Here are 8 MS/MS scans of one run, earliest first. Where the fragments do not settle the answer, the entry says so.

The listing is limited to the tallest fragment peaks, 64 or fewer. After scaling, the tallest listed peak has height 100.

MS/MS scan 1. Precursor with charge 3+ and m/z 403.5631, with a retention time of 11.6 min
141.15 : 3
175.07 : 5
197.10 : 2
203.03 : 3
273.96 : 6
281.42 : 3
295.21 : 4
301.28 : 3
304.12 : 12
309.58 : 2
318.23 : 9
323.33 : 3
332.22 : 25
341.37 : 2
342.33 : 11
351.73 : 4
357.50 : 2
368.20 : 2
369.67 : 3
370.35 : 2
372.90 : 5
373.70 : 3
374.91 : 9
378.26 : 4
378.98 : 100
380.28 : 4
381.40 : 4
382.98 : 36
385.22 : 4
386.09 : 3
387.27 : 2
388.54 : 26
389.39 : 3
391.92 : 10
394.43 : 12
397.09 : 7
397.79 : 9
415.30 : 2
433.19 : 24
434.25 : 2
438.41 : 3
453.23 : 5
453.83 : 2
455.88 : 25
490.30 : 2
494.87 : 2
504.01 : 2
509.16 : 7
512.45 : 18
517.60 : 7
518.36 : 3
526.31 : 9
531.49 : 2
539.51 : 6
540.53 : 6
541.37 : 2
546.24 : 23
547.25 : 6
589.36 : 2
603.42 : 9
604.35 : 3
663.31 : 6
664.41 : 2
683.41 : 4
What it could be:
#1 [Carbamidomethyl]-KIVQHLEER	70%
#2 K[Carbamidomethyl]IVQHLEER	5%
The fragments leave the site open.
Assigned peaks, assuming the first:
175.07 → y1
304.12 → y2
332.22 → b5++
342.33 → y5++
388.54 → b6++
433.19 → y3
434.25 → y3 M+1
453.23 → b7++
455.88 → y7++
512.45 → y8++
526.31 → b4
546.24 → y4
547.25 → y4 M+1
663.31 → b5
664.41 → b5 M+1

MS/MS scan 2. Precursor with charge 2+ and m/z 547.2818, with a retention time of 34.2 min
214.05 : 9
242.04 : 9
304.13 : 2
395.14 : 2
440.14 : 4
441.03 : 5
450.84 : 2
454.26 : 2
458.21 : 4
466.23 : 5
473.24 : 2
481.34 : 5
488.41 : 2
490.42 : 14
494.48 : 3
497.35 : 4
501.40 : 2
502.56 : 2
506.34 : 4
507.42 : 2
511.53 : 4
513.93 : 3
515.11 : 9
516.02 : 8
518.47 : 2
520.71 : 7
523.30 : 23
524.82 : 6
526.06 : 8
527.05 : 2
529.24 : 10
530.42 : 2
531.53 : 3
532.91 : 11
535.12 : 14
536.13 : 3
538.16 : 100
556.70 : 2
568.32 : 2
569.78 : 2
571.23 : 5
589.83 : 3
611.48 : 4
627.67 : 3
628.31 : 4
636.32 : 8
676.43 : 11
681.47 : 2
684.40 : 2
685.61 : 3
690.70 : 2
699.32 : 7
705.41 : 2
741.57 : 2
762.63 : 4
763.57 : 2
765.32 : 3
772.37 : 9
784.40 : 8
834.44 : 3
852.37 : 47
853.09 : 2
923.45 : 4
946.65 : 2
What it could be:
#1 [Carbamidomethyl]-LASELGTAM[Oxidation]K	70%
Assigned peaks:
214.05 → a2
242.04 → b2
440.14 → b4-H2O
458.21 → b4
466.23 → y4
523.30 → y5
538.16 → parent-H2O++
571.23 → b5
628.31 → b6
636.32 → y6
765.32 → y7
772.37 → a8
834.44 → y8-H2O
852.37 → y8
923.45 → y9

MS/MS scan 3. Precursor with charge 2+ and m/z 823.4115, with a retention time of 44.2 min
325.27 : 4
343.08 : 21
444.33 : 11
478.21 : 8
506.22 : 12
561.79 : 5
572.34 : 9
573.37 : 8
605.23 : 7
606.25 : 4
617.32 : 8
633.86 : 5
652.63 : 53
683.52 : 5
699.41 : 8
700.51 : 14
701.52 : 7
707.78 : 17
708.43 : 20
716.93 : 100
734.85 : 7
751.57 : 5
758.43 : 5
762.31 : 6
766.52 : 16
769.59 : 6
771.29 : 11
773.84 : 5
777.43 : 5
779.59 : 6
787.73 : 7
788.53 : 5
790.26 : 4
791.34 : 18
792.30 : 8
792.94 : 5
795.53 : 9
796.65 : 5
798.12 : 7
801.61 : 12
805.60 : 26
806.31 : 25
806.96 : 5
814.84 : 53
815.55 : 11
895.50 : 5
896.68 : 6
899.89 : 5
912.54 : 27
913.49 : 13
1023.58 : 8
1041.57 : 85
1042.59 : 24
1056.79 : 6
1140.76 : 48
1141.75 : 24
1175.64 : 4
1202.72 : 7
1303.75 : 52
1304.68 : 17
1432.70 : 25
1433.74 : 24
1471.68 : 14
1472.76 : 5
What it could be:
#1 NVEYVED[Dehydrated]DKQGVLR	65%
#2 NVEYVE[Dehydrated]DDKQGVLR	15%
#3 NVEYVEDD[Dehydrated]KQGVLR	10%
The fragments leave the site open.
Protein match: Small ribosomal subunit protein uS8 (rpsH, A6QJ78)
Assigned peaks, assuming the first:
325.27 → b3-H2O
343.08 → b3
444.33 → y4
478.21 → a4
506.22 → b4
561.79 → y10-H2O++
572.34 → y5
605.23 → b5
652.63 → y11++
683.52 → y6-NH3
700.51 → y6
701.52 → y6 M+1
716.93 → y12++
766.52 → y13++
814.84 → parent-H2O++
815.55 → y7
895.50 → y8-NH3
912.54 → y8
913.49 → y8 M+1
1023.58 → y9-H2O
1041.57 → y9
1042.59 → y9 M+1
1140.76 → y10
1141.75 → y10 M+1
1303.75 → y11
1304.68 → y11 M+1
1432.70 → y12
1433.74 → y12 M+1
1471.68 → b13
1472.76 → b13 M+1

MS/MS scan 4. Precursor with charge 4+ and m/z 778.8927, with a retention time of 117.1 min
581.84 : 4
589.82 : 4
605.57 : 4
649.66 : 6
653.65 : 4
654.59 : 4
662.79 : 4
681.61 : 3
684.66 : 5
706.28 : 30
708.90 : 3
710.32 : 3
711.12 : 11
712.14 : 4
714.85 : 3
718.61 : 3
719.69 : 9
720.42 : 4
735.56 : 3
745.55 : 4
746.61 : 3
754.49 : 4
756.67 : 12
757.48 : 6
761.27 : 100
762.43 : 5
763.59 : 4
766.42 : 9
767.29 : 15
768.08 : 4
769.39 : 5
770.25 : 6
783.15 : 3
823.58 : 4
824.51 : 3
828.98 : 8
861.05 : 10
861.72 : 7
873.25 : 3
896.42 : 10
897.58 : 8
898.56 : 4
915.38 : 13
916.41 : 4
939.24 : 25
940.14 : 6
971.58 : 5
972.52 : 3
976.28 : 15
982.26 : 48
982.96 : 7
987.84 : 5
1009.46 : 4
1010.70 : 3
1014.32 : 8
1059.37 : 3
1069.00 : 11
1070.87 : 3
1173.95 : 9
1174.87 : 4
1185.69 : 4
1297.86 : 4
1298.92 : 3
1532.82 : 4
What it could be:
#1 APEAYPHPIYNN[Deamidated]VLPHIDVFLENGYTK	55%
#2 APEAYPHPIYN[Deamidated]NVLPHIDVFLENGYTK	40%
The fragments leave the site open.
Protein match: Aspartate-semialdehyde dehydrogenase (asd, A0A0H3KGC8)
Assigned peaks, assuming the first:
711.12 → y6
712.14 → y6 M+1
766.42 → b7
767.29 → y13++
823.58 → y14++
828.98 → y21+++
861.05 → y22+++
915.38 → y23+++
939.24 → y24+++
971.58 → y8
972.52 → y8 M+1
976.28 → b9 or y25-H2O+++
982.26 → y25+++
1069.00 → y18++
1173.95 → y20++
1185.69 → y10
1532.82 → y13

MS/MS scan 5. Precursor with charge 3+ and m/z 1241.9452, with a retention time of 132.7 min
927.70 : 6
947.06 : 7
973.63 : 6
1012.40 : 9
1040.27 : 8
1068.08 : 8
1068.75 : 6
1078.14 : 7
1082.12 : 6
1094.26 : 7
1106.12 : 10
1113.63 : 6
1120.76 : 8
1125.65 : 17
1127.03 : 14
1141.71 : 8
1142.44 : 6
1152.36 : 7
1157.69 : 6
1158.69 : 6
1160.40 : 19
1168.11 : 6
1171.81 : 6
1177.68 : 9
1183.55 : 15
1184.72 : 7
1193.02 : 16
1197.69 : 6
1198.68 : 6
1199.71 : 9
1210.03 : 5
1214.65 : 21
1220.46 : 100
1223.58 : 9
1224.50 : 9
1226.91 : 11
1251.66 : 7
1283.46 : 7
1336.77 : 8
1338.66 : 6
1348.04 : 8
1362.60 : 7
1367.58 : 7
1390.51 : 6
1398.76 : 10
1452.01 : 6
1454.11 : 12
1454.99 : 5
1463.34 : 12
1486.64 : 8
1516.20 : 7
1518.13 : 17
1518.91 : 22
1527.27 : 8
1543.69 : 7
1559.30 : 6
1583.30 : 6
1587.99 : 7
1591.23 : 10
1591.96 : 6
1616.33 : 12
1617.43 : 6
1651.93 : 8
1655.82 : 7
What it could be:
#1 GLEIEKQETELSDDELQ[Deamidated]EAIDHSLGHLAEM[Oxidation]VVK selected as M+1	75%
#2 GLEIEKQETELSDDELQEAIDHSLGHLAEM[Oxidation]VVK selected as M+2	5%
Either deamidation, or the instrument picked a heavier isotope.
Protein match: Trigger factor (tig, A6QHK9)
Assigned peaks, assuming the first:
1068.75 → y19++
1127.03 → b30+++
1157.69 → b10
1183.55 → y21++
1193.02 → b32+++
1199.71 → y11
1226.91 → y22++
1336.77 → y12
1362.60 → b24++
1398.76 → y25++
1463.34 → y26++
1516.20 → b27++
1527.27 → y27++
1591.23 → y28++
1616.33 → b29++
1655.82 → y29++

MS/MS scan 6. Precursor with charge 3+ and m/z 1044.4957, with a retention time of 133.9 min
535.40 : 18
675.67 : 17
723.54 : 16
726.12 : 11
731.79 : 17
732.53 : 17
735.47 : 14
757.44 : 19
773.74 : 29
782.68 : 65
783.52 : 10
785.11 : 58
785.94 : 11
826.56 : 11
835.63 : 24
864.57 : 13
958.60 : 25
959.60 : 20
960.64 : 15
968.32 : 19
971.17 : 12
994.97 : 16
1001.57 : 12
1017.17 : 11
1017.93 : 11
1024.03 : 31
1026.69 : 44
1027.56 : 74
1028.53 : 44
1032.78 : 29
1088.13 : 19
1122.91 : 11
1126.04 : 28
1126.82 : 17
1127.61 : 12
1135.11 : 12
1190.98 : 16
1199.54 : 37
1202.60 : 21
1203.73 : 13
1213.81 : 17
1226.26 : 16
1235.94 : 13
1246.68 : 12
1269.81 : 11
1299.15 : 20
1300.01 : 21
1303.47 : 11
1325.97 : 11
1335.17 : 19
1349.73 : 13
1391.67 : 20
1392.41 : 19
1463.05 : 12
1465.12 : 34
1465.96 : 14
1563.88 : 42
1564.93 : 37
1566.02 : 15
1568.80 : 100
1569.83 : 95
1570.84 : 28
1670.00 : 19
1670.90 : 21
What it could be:
#1 RSEN[Deamidated]GVISNPFFLTPEESVYEAEALM[Oxidation]GK	80%
Assigned peaks:
535.40 → y5
675.67 → b12++
735.47 → y7
757.44 → b7
782.68 → b14++
785.11 → y14++
826.56 → y15-H2O++ or b8-H2O
835.63 → y15++
864.57 → y8
958.60 → b9
1027.56 → y9
1028.53 → y9 M+1
1199.54 → b21++
1202.60 → b11
1203.73 → b11 M+1
1299.15 → b23++
1349.73 → b12
1465.12 → b26++
1563.88 → b14
1564.93 → b14 M+1
1568.80 → y14
1569.83 → y14 M+1

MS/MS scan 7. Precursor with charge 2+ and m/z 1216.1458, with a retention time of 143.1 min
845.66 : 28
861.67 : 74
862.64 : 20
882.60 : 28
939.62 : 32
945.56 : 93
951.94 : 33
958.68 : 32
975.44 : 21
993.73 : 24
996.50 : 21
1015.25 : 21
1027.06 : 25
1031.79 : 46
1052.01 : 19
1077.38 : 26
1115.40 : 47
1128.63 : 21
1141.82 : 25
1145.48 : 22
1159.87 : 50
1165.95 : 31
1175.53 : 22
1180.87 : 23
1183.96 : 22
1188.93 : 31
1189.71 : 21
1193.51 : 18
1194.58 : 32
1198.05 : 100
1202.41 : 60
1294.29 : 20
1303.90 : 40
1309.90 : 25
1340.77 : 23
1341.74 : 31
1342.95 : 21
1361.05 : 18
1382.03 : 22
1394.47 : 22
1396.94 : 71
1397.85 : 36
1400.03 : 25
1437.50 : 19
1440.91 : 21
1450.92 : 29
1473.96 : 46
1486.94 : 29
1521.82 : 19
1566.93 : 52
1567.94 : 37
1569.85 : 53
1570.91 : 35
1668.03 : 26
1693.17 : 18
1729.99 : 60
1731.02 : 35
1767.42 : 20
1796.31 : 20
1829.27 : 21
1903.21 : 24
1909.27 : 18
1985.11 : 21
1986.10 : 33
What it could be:
#1 AVNFGIVYGISDYGLSQSLGITR selected as M+1	90%
Protein match: DNA polymerase I (polA, A0A0H3K8Y7)
Assigned peaks:
861.67 → y8
862.64 → y8 M+1
1031.79 → y10
1194.58 → y11
1309.90 → y12
1396.94 → y13
1397.85 → y13 M+1
1400.03 → b13
1566.93 → y15
1567.94 → y15 M+1
1569.85 → b15
1570.91 → b15 M+1
1729.99 → y16
1731.02 → y16 M+1
1829.27 → y17
1985.11 → b19

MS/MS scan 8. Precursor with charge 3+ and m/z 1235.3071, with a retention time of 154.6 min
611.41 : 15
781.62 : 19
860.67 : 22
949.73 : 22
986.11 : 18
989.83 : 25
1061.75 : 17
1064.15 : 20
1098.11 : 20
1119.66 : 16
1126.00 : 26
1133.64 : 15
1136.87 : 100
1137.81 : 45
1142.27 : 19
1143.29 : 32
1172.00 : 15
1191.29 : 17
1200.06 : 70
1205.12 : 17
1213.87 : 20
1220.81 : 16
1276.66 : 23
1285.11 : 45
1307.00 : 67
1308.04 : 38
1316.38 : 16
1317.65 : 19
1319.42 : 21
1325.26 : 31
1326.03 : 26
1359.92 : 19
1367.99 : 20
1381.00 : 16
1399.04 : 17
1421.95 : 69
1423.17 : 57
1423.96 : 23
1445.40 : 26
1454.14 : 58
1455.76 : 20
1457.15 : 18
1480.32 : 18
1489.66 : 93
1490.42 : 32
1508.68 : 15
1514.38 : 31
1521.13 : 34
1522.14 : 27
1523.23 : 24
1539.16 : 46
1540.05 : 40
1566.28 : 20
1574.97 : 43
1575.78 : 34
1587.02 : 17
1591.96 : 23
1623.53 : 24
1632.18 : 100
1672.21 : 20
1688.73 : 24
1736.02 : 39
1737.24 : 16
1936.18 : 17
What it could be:
#1 TDLINAVAEQADLTKK[Carbamidomethyl]EAGSAVDAVFESIQNSLAK	30%
#2 TDLINAVAEQADLTK[Carbamidomethyl]KEAGSAVDAVFESIQNSLAK	30%
#3 TDLINAVAEQADLTKKE[Carbamidomethyl]AGSAVDAVFESIQNSLAK	10%
The fragments leave the site open.
Assigned peaks, assuming the first:
781.62 → b8-NH3
860.67 → y8
949.73 → b17++
989.83 → y9
1136.87 → y10
1137.81 → y10 M+1
1142.27 → b22++
1200.06 → b23++
1213.87 → a12
1285.11 → b25++
1307.00 → y12
1308.04 → y12 M+1
1316.38 → y25-H2O++
1325.26 → y25++
1421.95 → y13
1454.14 → y27++
1489.66 → y28++
1521.13 → y14
1522.14 → y14 M+1
1539.16 → y29++
1587.02 → b30++
1591.96 → y15
1736.02 → y17
1936.18 → y19

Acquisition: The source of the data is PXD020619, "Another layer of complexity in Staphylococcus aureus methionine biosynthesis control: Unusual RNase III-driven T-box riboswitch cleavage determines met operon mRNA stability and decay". Sample organism: Staphylococcus aureus subsp. aureus str. Newman. The proteins had been digested by trypsin. Precursors were fragmented using CID. Fragment m/z values are accurate only to about 0.5.